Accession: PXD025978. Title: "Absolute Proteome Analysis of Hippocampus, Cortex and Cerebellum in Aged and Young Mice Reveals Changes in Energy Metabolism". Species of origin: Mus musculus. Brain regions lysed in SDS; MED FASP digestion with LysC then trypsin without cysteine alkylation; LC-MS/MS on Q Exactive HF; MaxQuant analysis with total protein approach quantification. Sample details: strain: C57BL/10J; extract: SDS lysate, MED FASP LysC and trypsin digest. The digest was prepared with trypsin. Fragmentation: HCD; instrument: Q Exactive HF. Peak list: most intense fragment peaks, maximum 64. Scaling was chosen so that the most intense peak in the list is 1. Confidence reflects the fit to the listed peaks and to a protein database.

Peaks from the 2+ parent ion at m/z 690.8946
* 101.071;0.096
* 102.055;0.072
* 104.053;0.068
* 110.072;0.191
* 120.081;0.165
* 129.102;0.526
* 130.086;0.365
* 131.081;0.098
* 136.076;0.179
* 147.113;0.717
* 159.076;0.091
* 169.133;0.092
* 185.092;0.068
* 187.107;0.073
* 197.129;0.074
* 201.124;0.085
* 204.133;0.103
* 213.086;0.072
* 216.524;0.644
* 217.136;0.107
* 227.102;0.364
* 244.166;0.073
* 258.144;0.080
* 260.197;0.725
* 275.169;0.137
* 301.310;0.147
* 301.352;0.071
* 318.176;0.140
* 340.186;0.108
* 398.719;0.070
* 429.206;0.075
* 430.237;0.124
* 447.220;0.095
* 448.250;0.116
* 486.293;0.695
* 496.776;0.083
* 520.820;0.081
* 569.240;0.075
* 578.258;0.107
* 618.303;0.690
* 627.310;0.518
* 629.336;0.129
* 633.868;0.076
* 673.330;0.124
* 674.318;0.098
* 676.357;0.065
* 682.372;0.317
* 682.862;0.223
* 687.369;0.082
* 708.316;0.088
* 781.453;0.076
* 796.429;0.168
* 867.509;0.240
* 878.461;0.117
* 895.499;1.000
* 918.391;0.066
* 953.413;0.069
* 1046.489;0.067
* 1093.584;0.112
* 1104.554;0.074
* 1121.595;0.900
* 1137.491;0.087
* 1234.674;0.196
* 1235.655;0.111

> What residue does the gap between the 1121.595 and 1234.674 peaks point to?
They sit 113.079 apart, and that matches leucine or isoleucine (L/I) (residue mass 113.084).

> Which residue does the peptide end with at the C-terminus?
Lysine, symbol K.

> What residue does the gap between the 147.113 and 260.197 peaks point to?
The difference is 113.084, which corresponds to leucine or isoleucine (L/I), residue mass 113.084.

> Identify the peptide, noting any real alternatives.
NPESRIVVPEIK
Conf.: confident

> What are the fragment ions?
102.055 is immonium E | 129.102 is y1-H2O | 130.086 is y1-NH3 | 147.113 is y1 | 169.133 is internal VP-CO | 197.129 is internal VP | 227.102 is internal PE | 260.197 is y2 | 340.186 is internal PEI | 398.719 is b7²⁺ | 448.250 is b8²⁺ | 486.293 is y4 | 496.776 is b9²⁺ | 520.820 is y9²⁺ | 633.868 is y11²⁺ | 682.372 is parent-NH3²⁺ | 796.429 is b7 | 867.509 is a8 | 878.461 is b8-NH3 | 895.499 is b8 | 1104.554 is b10-NH3 | 1121.595 is b10 | 1234.674 is b11

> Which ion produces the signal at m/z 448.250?
Ion: b8²⁺. m/z: 448.250. Corresponds to the first 8 residues (NPESRIVV), charge 2+.

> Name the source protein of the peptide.
Calcium/calmodulin-dependent protein kinase kinase 2 (Camkk2, Q8C078), residues 430 to 441.